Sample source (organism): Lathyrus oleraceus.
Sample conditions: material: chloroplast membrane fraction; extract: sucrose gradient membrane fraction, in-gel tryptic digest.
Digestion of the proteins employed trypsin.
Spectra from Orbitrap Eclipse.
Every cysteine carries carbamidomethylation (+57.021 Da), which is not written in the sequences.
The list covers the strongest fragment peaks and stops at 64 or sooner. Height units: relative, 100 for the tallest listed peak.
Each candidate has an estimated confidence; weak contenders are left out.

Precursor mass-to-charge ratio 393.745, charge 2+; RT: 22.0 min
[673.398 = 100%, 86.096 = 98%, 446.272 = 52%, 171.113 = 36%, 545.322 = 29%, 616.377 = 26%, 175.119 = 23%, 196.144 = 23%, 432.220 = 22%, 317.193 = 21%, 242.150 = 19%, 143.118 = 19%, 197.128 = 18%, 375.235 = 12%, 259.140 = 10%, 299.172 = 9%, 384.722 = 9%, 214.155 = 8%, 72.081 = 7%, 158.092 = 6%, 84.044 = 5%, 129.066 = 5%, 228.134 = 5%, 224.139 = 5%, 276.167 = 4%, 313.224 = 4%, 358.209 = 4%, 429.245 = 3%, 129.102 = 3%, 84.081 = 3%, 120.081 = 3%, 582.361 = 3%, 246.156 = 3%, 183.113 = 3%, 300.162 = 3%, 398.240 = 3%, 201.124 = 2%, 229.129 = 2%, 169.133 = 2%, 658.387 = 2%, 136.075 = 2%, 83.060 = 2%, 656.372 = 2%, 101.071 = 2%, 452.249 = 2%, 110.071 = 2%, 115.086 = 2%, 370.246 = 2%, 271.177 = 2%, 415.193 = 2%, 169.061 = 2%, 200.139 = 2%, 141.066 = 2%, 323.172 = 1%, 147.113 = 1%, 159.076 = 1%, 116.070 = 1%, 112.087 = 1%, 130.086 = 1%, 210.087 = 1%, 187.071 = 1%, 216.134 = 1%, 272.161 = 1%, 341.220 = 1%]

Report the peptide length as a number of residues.
8 residues.

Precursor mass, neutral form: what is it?
It is 785.475 Da, since (m/z − 1.00728) × 2 gives that value.

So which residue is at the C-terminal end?
That is arginine (R).

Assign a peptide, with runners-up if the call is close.
1. IGAVAVTR	99%

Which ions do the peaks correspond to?
V immonium 72.081, L/I immonium 86.096, internal-GA-CO 101.071, R-NH3 immonium 112.087, internal-GA 129.066, a2 143.118, y1-NH3 158.092, b2 171.113, y1 175.119, internal-VT-H2O 183.113, internal-VT 201.124, a3 214.155, b3-H2O 224.139, internal-GAV 228.134, b3 242.150, y2-NH3 259.140, internal-AVT 272.161, y2 276.167, internal-GAVA 299.172, a4 313.224, b4 341.220, y3-NH3 358.209, y3 375.235, y4-NH3 429.245, y4 446.272, y6 616.377, y7-NH3 656.372, y7 673.398

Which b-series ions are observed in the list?
b2, b3 and b4.

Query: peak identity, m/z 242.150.
Peak m/z 242.150 -> b3: the first 3 residues (IGA), charge 1+.